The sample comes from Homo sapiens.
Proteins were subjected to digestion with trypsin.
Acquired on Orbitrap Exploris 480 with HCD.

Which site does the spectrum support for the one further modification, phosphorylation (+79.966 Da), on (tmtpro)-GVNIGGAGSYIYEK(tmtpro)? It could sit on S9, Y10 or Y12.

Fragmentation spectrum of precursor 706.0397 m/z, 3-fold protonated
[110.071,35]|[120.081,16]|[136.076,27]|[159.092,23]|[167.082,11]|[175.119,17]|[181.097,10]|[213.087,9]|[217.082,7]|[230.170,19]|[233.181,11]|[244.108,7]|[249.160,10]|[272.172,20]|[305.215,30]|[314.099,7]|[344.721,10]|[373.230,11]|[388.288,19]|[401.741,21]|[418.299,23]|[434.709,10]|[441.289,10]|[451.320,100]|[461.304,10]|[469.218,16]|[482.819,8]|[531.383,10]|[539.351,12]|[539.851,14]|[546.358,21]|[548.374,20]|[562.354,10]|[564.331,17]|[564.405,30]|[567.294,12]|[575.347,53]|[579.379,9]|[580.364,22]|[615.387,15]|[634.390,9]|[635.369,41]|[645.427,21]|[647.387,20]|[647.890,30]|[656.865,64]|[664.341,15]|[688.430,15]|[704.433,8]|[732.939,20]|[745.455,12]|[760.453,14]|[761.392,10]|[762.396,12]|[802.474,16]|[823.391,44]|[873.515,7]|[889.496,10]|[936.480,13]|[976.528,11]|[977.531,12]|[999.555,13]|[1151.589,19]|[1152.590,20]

The location is Y12: (tmtpro)-GVNIGGAGSYIY(ph)EK(tmtpro). On the basis of y3 at 823.391 and y4 at 936.480, the site that fits is Y12, not Y10. ion(s): y3 at 823.391 and y4 at 936.480 | fits: Y12 | does not fit: S9.

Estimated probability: 0.99
Annotated peaks:
ion	m/z
y1	451.320
b3	575.347
y3	823.391
whole tag	305.215
Imm-Y	136.076
y2	580.364
b6	802.474
b4	688.430
y4	936.480
b9-H2O	999.555
b5	745.455
y2-H2O	562.354
b2	461.304
b7	873.515